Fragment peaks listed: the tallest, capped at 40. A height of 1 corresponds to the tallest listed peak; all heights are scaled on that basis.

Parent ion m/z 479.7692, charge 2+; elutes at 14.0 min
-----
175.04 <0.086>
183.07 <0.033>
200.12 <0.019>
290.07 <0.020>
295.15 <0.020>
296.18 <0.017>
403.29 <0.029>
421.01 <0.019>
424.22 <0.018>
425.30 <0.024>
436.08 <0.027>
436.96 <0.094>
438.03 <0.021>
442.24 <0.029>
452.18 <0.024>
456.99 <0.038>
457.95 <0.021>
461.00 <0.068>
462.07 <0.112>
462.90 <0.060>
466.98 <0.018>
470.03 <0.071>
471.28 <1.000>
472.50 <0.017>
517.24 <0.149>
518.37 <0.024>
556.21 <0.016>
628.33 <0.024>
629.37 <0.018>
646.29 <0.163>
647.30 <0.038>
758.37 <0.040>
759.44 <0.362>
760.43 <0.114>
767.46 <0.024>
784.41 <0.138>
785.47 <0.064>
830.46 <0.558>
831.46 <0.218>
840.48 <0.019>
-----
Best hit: KALENIDR
Confidence: high
Formula: C40H71N13O14; Precursor error: -0.5 ppm; Bond coverage: 7 of 7; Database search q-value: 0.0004; Observed mass: 957.524 Da; Residues whose order the peaks leave open: none
What each peak is: 175.04: y(1), 183.07: b(2)-NH3, 200.12: b(2), 290.07: y(2), 403.29: y(3), 424.22: b(4)-H2O, 425.30: b(4)-NH3, 442.24: b(4), 517.24: y(4), 518.37: y(4) 13C, 628.33: y(5)-H2O, 646.29: y(5), 647.30: y(5) 13C, 759.44: y(6), 760.43: y(6) 13C, 767.46: b(7)-NH3, 784.41: b(7), 785.47: b(7) 13C, 830.46: y(7), 831.46: y(7) 13C

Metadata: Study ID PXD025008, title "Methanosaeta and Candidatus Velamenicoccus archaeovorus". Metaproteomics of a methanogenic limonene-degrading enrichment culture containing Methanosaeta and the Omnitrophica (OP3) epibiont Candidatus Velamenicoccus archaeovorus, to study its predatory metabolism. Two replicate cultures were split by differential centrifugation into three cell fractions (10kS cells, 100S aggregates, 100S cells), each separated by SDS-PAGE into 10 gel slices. Sample details: run type: fraction series; organism: Methanosaeta and Candidatus Velamenicoccus archaeovorus (enrichment culture); material: cells; medium: methanogenic medium with limonene as carbon source; extract: 10 000 S pellet (10kS cells); fraction: gel slice 01. The proteins had been digested by trypsin. The fragmentation method was CID, and the measurements were made on LTQ Orbitrap Velos. Low-resolution MS/MS; allow 0.5 m/z on fragment masses.